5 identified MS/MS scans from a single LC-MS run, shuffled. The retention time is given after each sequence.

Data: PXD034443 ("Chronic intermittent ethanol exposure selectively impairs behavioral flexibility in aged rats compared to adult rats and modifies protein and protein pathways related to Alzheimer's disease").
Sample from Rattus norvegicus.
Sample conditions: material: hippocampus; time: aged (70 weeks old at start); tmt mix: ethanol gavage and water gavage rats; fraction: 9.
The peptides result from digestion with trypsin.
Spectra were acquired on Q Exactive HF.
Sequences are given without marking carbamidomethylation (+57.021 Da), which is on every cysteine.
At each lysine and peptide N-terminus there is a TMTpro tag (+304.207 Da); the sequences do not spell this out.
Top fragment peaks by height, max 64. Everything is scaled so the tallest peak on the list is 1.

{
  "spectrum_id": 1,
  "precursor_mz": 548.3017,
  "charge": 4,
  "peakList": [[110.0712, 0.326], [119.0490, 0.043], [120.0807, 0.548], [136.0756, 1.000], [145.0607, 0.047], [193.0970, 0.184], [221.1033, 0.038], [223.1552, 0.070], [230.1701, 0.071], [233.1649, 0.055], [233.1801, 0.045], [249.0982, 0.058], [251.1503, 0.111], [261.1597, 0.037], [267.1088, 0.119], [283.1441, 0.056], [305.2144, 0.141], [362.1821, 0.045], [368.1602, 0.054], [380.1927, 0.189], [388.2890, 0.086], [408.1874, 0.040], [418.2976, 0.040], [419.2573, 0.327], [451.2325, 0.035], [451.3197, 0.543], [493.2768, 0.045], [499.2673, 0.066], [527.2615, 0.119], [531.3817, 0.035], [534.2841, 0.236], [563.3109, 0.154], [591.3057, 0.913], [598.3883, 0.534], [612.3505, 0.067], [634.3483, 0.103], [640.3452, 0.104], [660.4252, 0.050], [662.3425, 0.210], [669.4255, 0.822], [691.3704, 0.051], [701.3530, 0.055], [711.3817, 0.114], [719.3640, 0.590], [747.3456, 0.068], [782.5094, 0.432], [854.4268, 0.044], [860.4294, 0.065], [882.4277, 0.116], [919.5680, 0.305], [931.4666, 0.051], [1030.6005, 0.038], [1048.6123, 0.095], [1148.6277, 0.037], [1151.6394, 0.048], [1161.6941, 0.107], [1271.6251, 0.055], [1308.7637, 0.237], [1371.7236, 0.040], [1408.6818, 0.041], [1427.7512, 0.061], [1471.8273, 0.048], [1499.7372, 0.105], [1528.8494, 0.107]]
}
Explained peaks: 451.32 (y(1) +K), 598.39 (y(2) +F), 669.43 (y(3) +A), 782.51 (y(4) +L), 919.57 (y(5) +H), 1048.61 (y(6) +E), 1161.69 (y(7) +L), 1308.76 (y(8) +F), 1471.83 (y(9) +Y), 1528.85 (y(10) +G), 419.26 (b(1) +N), 534.28 (b(2) +N(+0.98)), 591.31 (b(3) +G), 662.34 (b(4) +A), 719.36 (b(5) +G), 882.43 (b(6) +Y), 1271.63 (b(9) +FLE), 1408.68 (b(10) +H), 1030.60 (y(6)-H2O), 701.35 (b(5)-H2O), 563.31 (a(3)), 634.35 (a(4)), 691.37 (a(5)), 854.43 (a(6)), 223.16 (internal HL-CO), 233.16 (internal FL-CO), 249.10 (internal EH-H2O), 251.15 (internal HL), 261.16 (internal FL), 267.11 (internal EH), 362.18 (internal LEH-H2O), 368.16 (internal GYF), 380.19 (internal LEH), 451.23 (internal EHLA), 493.28 (internal LEHL), 527.26 (internal FLEH), 110.07 (H immonium), 120.08 (F immonium), 136.08 (Y immonium), 305.21 (tag ion)
Peptide matches:
#1 NN(+0.98)GAGYFLEHLAFK [almost certain, 99%]
Eluted at 87.2 min

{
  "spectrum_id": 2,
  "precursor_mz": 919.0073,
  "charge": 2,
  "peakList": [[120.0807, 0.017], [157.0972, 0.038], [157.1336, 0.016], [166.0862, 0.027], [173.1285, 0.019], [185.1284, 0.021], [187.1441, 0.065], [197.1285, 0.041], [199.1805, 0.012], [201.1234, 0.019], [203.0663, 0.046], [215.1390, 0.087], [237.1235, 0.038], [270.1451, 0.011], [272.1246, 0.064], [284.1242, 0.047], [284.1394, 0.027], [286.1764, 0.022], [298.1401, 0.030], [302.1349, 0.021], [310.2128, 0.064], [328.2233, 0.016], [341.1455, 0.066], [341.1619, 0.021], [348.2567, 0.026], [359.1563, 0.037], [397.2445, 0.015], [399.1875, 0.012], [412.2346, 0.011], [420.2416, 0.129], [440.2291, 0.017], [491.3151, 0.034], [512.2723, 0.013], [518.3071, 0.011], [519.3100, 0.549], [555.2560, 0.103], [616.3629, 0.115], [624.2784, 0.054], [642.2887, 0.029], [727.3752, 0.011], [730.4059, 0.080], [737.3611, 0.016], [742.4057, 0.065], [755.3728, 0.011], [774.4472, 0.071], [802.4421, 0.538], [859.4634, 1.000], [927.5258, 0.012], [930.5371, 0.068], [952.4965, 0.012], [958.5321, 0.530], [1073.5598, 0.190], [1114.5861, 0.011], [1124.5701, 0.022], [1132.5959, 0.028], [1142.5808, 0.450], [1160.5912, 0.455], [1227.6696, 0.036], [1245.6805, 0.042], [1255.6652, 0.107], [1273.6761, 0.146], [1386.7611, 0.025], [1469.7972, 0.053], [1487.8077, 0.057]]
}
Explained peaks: 166.09 (y(1) +F), 237.12 (y(2) +A), 420.24 (b(1) +D), 519.31 (b(2) +V), 616.36 (b(3) +P), 802.44 (b(4) +W), 859.46 (b(5) +G), 958.53 (b(6) +V), 1073.56 (b(7) +D), 1160.59 (b(8) +S), 1273.68 (b(9) +L), 1386.76 (b(10) +I), 1487.81 (b(11) +T), 1142.58 (b(8)-H2O), 1255.67 (b(9)-H2O), 1469.80 (b(11)-H2O), 491.32 (a(2)), 774.45 (a(4)), 930.54 (a(6)), 1132.60 (a(8)), 1245.68 (a(9)), 157.10 (internal GV), 157.13 (internal LA-CO), 173.13 (internal SL-CO), 185.13 (internal LA), 187.14 (internal IT-CO), 197.13 (internal VP), 201.12 (internal SL), 203.07 (internal DS), 215.14 (internal IT), 272.12 (internal GVD), 284.12 (internal VDS-H2O), 284.14 (internal PW), 286.18 (internal TLA), 302.13 (internal VDS), 310.21 (internal LIT-H2O), 328.22 (internal LIT), 341.16 (internal PWG), 359.16 (internal GVDS), 440.23 (internal VPWG), 555.26 (internal PWGVD), 642.29 (internal PWGVDS), 120.08 (F immonium)
Peptide matches:
#1 DVPWGVDSLITLAF [almost certain, 99%]
Eluted at 108.5 min

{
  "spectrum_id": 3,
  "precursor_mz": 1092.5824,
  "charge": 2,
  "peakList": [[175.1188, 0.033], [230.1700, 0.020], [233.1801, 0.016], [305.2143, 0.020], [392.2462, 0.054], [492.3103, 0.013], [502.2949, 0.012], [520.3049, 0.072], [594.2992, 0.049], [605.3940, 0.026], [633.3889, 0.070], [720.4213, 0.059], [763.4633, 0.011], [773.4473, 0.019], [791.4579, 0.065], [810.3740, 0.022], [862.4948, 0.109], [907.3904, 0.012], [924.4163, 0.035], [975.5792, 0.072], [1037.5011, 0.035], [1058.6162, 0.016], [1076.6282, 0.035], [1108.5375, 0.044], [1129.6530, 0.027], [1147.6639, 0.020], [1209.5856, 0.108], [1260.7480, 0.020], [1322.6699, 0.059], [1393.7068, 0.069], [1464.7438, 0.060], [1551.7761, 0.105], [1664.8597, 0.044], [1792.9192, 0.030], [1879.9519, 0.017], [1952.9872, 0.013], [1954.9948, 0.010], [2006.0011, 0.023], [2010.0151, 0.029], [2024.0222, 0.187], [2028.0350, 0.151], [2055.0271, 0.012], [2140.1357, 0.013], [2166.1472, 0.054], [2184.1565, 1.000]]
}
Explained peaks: 175.12 (y(1) +R), 594.30 (y(5)), 810.37 (y(7) +SE), 924.42 (y(8) +N), 1037.50 (y(9) +L), 1108.54 (y(10) +A), 1209.59 (y(11) +T), 1322.67 (y(12) +I), 1393.71 (y(13) +A), 1464.74 (y(14) +A), 1551.78 (y(15) +S), 1664.86 (y(16) +L), 1792.92 (y(17) +Q), 392.25 (b(1) +S), 520.30 (b(2) +Q), 633.39 (b(3) +L), 720.42 (b(4) +S), 791.46 (b(5) +A), 862.49 (b(6) +A), 975.58 (b(7) +I), 1076.63 (b(8) +T), 1147.66 (b(9) +A), 1260.75 (b(10) +L), 907.39 (y(8)-NH3), 502.29 (b(2)-H2O), 773.45 (b(5)-H2O), 1058.62 (b(8)-H2O), 1129.65 (b(9)-H2O), 492.31 (a(2)), 605.39 (a(3)), 763.46 (a(5)), 2184.16 (precursor), 305.21 (tag ion)
Peptide matches:
#1 SQLSAAITALNSESNFAR [almost certain, 99%]
Eluted at 83.0 min

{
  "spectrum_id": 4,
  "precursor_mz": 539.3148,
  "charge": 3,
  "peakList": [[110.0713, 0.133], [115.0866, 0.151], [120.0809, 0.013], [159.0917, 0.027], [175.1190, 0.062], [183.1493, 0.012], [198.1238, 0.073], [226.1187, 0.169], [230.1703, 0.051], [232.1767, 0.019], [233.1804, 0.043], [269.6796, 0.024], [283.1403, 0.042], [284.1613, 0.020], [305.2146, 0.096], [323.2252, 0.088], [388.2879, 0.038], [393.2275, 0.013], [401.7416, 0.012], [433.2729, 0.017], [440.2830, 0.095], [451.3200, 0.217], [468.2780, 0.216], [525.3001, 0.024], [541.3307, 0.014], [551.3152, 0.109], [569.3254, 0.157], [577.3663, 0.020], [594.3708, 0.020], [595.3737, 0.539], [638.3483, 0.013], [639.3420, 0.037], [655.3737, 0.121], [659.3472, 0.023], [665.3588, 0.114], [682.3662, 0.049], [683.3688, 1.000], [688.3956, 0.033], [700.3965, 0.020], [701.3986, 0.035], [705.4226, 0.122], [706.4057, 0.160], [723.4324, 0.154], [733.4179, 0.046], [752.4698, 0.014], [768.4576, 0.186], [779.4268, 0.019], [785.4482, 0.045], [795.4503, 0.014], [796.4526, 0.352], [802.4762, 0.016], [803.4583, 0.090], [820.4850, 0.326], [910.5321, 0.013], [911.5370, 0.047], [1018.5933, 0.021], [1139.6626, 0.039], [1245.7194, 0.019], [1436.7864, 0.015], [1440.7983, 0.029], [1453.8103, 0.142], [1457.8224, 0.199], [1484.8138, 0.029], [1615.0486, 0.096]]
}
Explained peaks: 451.32 (y(1) +K), 269.68 (y(2)++ +S), 595.37 (y(3) +G), 723.43 (y(4) +Q), 820.49 (y(5) +P), 468.28 (b(1) +Y), 569.33 (b(2) +T), 683.37 (b(3) +N), 796.45 (b(4) +L), 577.37 (y(3)-H2O), 705.42 (y(4)-H2O), 706.41 (y(4)-NH3), 802.48 (y(5)-H2O), 803.46 (y(5)-NH3), 401.74 (y(5)-H2O++), 551.32 (b(2)-H2O), 665.36 (b(3)-H2O), 779.43 (b(4)-NH3), 440.28 (a(1)), 541.33 (a(2)), 655.37 (a(3)), 768.46 (a(4)), 198.12 (internal PQ-CO), 226.12 (internal PQ), 283.14 (internal PQG), 305.21 (tag ion)
Peptide matches:
#1 YTNLPQGSK [almost certain, 99%]
Eluted at 44.9 min

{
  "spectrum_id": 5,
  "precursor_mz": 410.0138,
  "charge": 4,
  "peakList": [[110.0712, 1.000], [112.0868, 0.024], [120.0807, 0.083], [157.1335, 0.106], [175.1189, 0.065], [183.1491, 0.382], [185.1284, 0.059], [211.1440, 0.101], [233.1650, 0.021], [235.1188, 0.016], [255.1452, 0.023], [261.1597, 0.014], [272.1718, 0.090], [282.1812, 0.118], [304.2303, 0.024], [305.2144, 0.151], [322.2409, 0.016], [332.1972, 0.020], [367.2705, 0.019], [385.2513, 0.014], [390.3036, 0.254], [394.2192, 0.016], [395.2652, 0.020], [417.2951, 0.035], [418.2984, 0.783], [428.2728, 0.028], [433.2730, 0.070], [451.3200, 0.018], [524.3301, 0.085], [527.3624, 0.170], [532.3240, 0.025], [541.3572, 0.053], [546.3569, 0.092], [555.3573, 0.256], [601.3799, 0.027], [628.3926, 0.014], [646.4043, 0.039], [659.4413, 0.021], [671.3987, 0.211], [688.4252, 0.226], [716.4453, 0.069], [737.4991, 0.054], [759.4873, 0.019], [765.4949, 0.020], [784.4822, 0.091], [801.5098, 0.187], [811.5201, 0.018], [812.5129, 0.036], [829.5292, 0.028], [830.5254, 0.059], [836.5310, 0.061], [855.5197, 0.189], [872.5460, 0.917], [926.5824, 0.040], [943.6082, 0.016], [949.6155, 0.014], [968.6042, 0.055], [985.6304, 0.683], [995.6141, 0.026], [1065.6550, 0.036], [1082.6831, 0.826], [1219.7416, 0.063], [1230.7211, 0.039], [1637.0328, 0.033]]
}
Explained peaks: 175.12 (y(1) +R), 272.17 (y(2) +P), 428.27 (y(3) +R), 541.36 (y(4) +I), 688.43 (y(5) +F), 801.51 (y(6) +I), 872.55 (y(7) +A), 985.63 (y(8) +I), 1082.68 (y(9) +P), 1219.74 (y(10) +H), 418.30 (b(1) +L), 555.36 (b(2) +H), 765.49 (b(4) +PI), 836.53 (b(5) +A), 949.62 (b(6) +I), 255.15 (y(2)-NH3), 524.33 (y(4)-NH3), 671.40 (y(5)-NH3), 784.48 (y(6)-NH3), 855.52 (y(7)-NH3), 968.60 (y(8)-NH3), 1065.66 (y(9)-NH3), 390.30 (a(1)), 527.36 (a(2)), 737.50 (a(4)), 1637.03 (precursor), 157.13 (internal IA-CO), 183.15 (internal PI-CO), 185.13 (internal IA), 211.14 (internal PI), 233.17 (internal IF-CO), 235.12 (internal HP), 261.16 (internal IF), 282.18 (internal PIA), 332.20 (internal AIF), 395.27 (internal PIAI), 110.07 (H immonium), 112.09 (R-NH3 immonium), 120.08 (F immonium), 305.21 (tag ion)
Peptide matches:
#1 LHPIAIFIRPR [almost certain, 99%]
Eluted at 58.8 min